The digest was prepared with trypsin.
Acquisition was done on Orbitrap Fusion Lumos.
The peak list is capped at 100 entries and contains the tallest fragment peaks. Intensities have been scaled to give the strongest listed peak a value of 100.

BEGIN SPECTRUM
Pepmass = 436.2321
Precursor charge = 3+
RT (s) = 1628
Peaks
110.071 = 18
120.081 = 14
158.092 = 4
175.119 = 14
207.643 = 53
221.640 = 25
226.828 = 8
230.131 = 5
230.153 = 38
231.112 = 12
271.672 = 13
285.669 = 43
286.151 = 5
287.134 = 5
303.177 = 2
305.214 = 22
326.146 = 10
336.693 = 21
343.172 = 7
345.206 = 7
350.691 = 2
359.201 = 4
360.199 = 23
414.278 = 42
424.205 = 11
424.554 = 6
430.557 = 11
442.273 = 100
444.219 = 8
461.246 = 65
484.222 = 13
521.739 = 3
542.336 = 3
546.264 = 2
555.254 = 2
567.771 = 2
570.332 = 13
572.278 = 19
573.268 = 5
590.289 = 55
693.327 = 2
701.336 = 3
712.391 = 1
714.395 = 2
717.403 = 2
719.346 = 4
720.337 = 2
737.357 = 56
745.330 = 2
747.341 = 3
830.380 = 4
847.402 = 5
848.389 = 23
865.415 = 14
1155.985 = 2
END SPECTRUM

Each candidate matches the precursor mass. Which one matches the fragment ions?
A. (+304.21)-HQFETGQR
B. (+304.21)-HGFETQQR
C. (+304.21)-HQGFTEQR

Option A: (+304.21)-HQFETGQR.

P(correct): 0.99
Ions assigned:
- 175.119: y1
- 303.177: y2
- 360.199: y3
- 461.246: y4
- 590.289: y5
- 737.357: y6
- 865.415: y7
- 442.273: b1
- 221.640: b1++
- 570.332: b2
- 285.669: b2++
- 717.403: b3
- 359.201: b3++
- 158.092: y1-NH3
- 286.151: y2-NH3
- 343.172: y3-NH3
- 444.219: y4-NH3
- 572.278: y5-H2O
- 573.268: y5-NH3
- 287.134: y5-NH3++
- 719.346: y6-H2O
- 720.337: y6-NH3
- 847.402: y7-H2O
- 848.389: y7-NH3
- 424.205: y7-H2O++
- 350.691: b3-NH3++
- 414.278: a1
- 542.336: a2
- 430.557: prec-NH3+++
- 110.071: imm. H
- 120.081: imm. F
- 305.214: cleaved tag